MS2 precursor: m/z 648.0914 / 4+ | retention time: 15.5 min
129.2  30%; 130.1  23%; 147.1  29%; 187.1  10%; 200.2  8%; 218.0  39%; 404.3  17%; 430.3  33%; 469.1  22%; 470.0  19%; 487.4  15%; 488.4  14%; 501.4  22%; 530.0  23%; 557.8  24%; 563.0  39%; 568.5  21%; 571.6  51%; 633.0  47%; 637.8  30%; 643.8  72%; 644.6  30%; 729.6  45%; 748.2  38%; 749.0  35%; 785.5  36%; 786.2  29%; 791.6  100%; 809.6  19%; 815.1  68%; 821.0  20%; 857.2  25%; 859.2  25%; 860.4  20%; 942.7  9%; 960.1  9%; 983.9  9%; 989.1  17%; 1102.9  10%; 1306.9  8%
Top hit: FRRPFRPRPPPPQTPEGGDGEAK
P(correct): 0.99
Next best: -
PTMs: none
Chemical formula: C115H177N37O32
Calculated mass: 2588.3360 Da
Share of listed intensity explained: 45%
Backbone bonds with an ion: 9 of 22
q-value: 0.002
Neutral mass: 2588.336 Da
Peak identities:
y1 147.1
y2 218.0
y4 404.3
y7 633.0
y9 859.2
y9++ 430.3
y10 960.1
b8++ 557.8
b11+++ 469.1
b12+++ 501.4
b19+++ 729.6
b21+++ 791.6
y2-H2O 200.2
b14-H2O++ or y17-NH3++ 857.2
p-H2O++++ 643.8

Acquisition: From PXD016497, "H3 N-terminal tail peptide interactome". The sample comes from Xenopus laevis. The sample: material: egg extract; extract: biotinylated H3.3 N-terminal tail peptide pull-down, streptavidin beads. The digest was prepared with trypsin. MS instrument: Orbitrap Fusion | fragmentation: HCD. Fragments were measured at unit resolution, so match them within 0.5 m/z.